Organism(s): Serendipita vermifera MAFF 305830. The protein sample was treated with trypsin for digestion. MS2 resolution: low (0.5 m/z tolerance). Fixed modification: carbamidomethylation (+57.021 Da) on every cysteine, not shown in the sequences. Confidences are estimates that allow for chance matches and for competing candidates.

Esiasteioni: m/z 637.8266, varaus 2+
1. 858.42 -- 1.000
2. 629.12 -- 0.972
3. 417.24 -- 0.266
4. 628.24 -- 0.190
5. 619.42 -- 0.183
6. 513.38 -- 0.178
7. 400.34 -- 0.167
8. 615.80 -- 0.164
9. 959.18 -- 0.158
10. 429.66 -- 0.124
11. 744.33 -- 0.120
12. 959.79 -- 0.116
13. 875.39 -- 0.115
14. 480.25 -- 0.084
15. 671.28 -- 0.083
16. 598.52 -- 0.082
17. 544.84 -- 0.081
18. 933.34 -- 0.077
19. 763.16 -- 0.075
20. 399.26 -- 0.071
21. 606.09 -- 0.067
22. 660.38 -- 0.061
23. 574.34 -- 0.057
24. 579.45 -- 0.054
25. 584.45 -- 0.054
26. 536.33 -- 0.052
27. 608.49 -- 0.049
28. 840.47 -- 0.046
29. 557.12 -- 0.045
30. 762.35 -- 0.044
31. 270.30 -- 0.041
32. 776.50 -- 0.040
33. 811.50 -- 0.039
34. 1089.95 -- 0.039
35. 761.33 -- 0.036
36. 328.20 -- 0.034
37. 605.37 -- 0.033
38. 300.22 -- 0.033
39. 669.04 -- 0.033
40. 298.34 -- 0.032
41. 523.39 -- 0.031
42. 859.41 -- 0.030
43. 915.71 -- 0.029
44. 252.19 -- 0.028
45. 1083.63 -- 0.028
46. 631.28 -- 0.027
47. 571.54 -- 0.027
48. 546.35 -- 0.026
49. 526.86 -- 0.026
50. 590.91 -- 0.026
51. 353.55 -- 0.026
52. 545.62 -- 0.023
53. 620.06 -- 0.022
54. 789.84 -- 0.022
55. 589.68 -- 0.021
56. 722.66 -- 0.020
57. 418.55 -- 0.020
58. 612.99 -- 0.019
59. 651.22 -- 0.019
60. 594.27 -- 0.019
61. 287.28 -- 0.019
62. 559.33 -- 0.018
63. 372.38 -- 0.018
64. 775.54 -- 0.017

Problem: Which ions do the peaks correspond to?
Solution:
b(4)-18 399.26
y(3) 400.34
b(4) 417.24
y(7)(2+) 429.66
y(8)(2+) 480.25
y(4) 513.38
y(9)(2+) 544.84
precursor-18(2+) 629.12
y(5) 660.38
b(7)-18 or y(6)-17 744.33
y(6) 761.33
b(7) 762.35
y(7)-18 840.47
y(7) 858.42
y(7) M+1 859.41
b(8) 875.39
y(8) 959.79
b(10)-17 1083.63

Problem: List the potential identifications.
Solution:
  VSETPTM[Oxidation]LPQR, 99%

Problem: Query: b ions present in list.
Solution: b4, b7 and b8.